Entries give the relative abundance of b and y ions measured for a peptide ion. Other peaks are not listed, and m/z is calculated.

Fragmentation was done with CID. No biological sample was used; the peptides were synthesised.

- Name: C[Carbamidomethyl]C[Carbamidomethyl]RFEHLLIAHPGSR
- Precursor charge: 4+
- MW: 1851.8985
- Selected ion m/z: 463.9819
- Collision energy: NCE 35
| ProductMz | RelativeIntensity | Annotation |
| :--- | :--- | :--- |
| 175.1190 | 59 | y1 |
| 185.0996 | 64 | y5 3+ |
| 208.6162 | 845 | y4 2+ |
| 208.7786 | 845 | y6 3+ |
| 262.1510 | 51 | y2 |
| 277.1457 | 85 | y5 2+ |
| 284.1680 | 37 | y8 3+ |
| 297.4514 | 12 | b6 3+ |
| 312.6227 | 81 | b4 2+ |
| 312.6642 | 81 | y6 2+ |
| 319.1725 | 320 | y3 |
| 321.0686 | 18 | b2 |
| 321.8627 | 37 | y9 3+ |
| 335.1461 | 31 | b7 3+ |
| 367.5490 | 236 | y10 3+ |
| 369.2063 | 175 | y7 2+ |
| 372.8408 | 22 | b8 3+ |
| 377.1440 | 58 | b5 2+ |
| 410.5355 | 16 | b9 3+ |
| 410.5632 | 16 | y11 3+ |
| 416.2252 | 941 | y4 |
| 425.7483 | 518 | y8 2+ |
| 434.2145 | 97 | b10 3+ |
| 445.6734 | 941 | b6 2+ |
| 459.5860 | 6 | y12 3+ |
| 477.1697 | 21 | b3 |
| 479.9008 | 394 | b11 3+ |
| 482.2903 | 237 | y9 2+ |
| 502.2155 | 384 | b7 2+ |
| 511.6197 | 65 | y13 3+ |
| 531.2589 | 48 | b13 3+ |
| 553.2841 | 83 | y5 |
| 560.2695 | 97 | b14 3+ |
| 564.9632 | 97 | y14 3+ |
| 615.2996 | 382 | b9 2+ |
| 615.3411 | 382 | y11 2+ |
| 624.2381 | 105 | b4 |
| 624.3212 | 105 | y6 |
| 650.8181 | 999 | b10 2+ |
| 688.8753 | 5 | y12 2+ |
| 719.3475 | 508 | b11 2+ |
| 737.4053 | 33 | y7 |
| 753.2807 | 80 | b5 |
| 796.3846 | 13 | b13 2+ |
| 850.4894 | 21 | y8 |
| 890.3396 | 27 | b6 |
| 963.5734 | 3 | y9 |
| 1003.4236 | 15 | b7 |
| 1116.5077 | 4 | b8 |
| 1229.5918 | 10 | b9 |
| 1229.6749 | 10 | y11 |
| 1300.6289 | 59 | b10 |

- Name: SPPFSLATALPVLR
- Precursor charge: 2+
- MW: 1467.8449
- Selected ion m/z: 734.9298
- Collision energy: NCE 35
| ProductMz | RelativeIntensity | Annotation |
| :--- | :--- | :--- |
| 282.1448 | 21 | b3 |
| 288.2030 | 20 | y2 |
| 385.2502 | 3 | y7 2+ |
| 387.2714 | 9 | y3 |
| 420.7687 | 2 | y8 2+ |
| 429.2133 | 88 | b4 |
| 477.3108 | 2 | y9 2+ |
| 484.3242 | 999 | y4 |
| 516.2453 | 91 | b5 |
| 594.3610 | 16 | y11 2+ |
| 597.4083 | 647 | y5 |
| 629.3293 | 321 | b6 |
| 642.8873 | 303 | y12 2+ |
| 668.4454 | 430 | y6 |
| 691.4138 | 302 | y13 2+ |
| 700.3665 | 376 | b7 |
| 769.4930 | 712 | y7 |
| 801.4141 | 185 | b8 |
| 840.5302 | 842 | y8 |
| 872.4512 | 320 | b9 |
| 953.6143 | 229 | y9 |
| 985.5353 | 500 | b10 |
| 1040.6462 | 218 | y10 |
| 1082.5880 | 6 | b11 |
| 1181.6565 | 15 | b12 |
| 1187.7147 | 71 | y11 |
| 1284.7675 | 359 | y12 |
| 1294.7406 | 30 | b13 |
| 1381.8202 | 1 | y13 |

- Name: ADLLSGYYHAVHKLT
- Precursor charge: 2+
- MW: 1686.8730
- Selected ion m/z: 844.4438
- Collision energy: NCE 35
| ProductMz | RelativeIntensity | Annotation |
| :--- | :--- | :--- |
| 300.1554 | 12 | b3 |
| 361.2445 | 15 | y3 |
| 403.2376 | 1 | y7 2+ |
| 413.2395 | 7 | b4 |
| 498.3035 | 26 | y4 |
| 500.2715 | 8 | b5 |
| 546.2615 | 2 | b10 2+ |
| 557.2930 | 5 | b6 |
| 566.3009 | 9 | y9 2+ |
| 597.3719 | 10 | y5 |
| 638.3276 | 27 | y11 2+ |
| 664.3251 | 18 | b12 2+ |
| 668.4090 | 29 | y6 |
| 694.8697 | 11 | y12 2+ |
| 728.3726 | 535 | b13 2+ |
| 751.4117 | 81 | y13 2+ |
| 784.9146 | 999 | b14 2+ |
| 805.4679 | 24 | y7 |
| 808.9252 | 12 | y14 2+ |
| 883.4196 | 7 | b8 |
| 968.5312 | 20 | y8 |
| 1020.4785 | 24 | b9 |
| 1091.5156 | 22 | b10 |
| 1131.5946 | 8 | y9 |
| 1188.6160 | 26 | y10 |
| 1190.5841 | 69 | b11 |
| 1275.6481 | 45 | y11 |
| 1327.6429 | 33 | b12 |
| 1388.7321 | 3 | y12 |
| 1455.7379 | 30 | b13 |
| 1568.8220 | 1 | b14 |

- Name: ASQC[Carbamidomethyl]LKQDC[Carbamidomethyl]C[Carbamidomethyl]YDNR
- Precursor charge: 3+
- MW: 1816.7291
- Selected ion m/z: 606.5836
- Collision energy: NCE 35
| ProductMz | RelativeIntensity | Annotation |
| :--- | :--- | :--- |
| 175.1190 | 3 | y1 |
| 284.1297 | 2 | y4 2+ |
| 287.1350 | 15 | b3 |
| 289.1619 | 200 | y2 |
| 344.6760 | 1 | b6 2+ |
| 364.1451 | 51 | y5 2+ |
| 404.1888 | 121 | y3 |
| 408.7053 | 19 | b7 2+ |
| 444.1604 | 95 | y6 2+ |
| 447.1656 | 57 | b4 |
| 466.2187 | 107 | b8 2+ |
| 501.6738 | 62 | y7 2+ |
| 546.2341 | 61 | b9 2+ |
| 560.2497 | 110 | b5 |
| 565.7031 | 67 | y8 2+ |
| 567.2521 | 260 | y4 |
| 626.2494 | 56 | b10 2+ |
| 629.7506 | 297 | y9 2+ |
| 686.2927 | 419 | y10 2+ |
| 688.3447 | 42 | b6 |
| 707.7811 | 31 | b11 2+ |
| 727.2828 | 229 | y5 |
| 765.2945 | 227 | b12 2+ |
| 766.3080 | 999 | y11 2+ |
| 816.4033 | 40 | b7 |
| 822.3160 | 272 | b13 2+ |
| 830.3372 | 353 | y12 2+ |
| 873.8533 | 21 | y13 2+ |
| 887.3135 | 85 | y6 |
| 931.4302 | 49 | b8 |
| 1002.3404 | 35 | y7 |
| 1091.4608 | 20 | b9 |
| 1130.3989 | 10 | y8 |
| 1251.4915 | 2 | b10 |
| 1371.5780 | 2 | y10 |